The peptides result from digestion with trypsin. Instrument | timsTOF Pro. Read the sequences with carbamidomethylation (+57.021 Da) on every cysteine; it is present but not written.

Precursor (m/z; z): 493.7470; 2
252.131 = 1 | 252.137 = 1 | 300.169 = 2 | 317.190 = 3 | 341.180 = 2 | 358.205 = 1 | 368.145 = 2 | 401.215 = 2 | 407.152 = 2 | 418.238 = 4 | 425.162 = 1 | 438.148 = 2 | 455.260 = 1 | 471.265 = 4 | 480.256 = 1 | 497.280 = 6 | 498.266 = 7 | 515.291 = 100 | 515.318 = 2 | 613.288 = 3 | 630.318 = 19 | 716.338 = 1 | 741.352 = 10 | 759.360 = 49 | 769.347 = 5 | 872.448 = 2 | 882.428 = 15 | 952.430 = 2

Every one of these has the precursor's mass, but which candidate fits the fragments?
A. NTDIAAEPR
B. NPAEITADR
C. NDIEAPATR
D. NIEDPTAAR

D - NIEDPTAAR. Matched ions (b and y): 2 for A, 1 for B, 2 for C and 7 for D.

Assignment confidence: 0.99
Assigned peaks: 317.190 (y3+) | 418.238 (y4+) | 515.291 (y5+) | 630.318 (y6+) | 759.360 (y7+) | 872.448 (y8+) | 741.352 (b7+) | 300.169 (y3-NH3+) | 401.215 (y4-NH3+) | 497.280 (y5-H2O+) | 498.266 (y5-NH3+) | 613.288 (y6-NH3+) | 341.180 (PTAA internal)